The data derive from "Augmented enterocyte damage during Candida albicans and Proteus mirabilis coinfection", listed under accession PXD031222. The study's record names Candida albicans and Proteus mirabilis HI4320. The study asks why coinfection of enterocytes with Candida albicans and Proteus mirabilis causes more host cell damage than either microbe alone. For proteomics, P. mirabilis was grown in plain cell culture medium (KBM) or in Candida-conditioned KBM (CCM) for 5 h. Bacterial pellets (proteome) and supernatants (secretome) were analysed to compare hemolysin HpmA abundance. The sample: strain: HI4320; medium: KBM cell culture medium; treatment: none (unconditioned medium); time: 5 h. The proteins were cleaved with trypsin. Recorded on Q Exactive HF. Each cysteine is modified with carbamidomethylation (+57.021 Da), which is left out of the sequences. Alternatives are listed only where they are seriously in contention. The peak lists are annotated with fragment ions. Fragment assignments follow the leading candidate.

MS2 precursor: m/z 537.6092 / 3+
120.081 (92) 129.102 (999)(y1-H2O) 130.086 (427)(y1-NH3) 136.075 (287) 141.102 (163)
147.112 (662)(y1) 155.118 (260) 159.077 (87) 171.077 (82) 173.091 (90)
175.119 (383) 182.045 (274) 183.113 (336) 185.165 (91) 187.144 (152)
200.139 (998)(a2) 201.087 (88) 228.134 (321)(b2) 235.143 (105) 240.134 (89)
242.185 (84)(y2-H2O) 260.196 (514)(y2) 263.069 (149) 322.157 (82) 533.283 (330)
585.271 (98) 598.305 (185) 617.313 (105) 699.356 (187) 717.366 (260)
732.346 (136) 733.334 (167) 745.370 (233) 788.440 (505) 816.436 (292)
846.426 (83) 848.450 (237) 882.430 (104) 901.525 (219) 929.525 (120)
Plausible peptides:
1) NIVTGAEGHTANADIK - 60%
Likely co-fragmented peptide: RTFQPSVLK (2+), giving b4 533.283, b6 717.366, b7 816.436, b8 929.525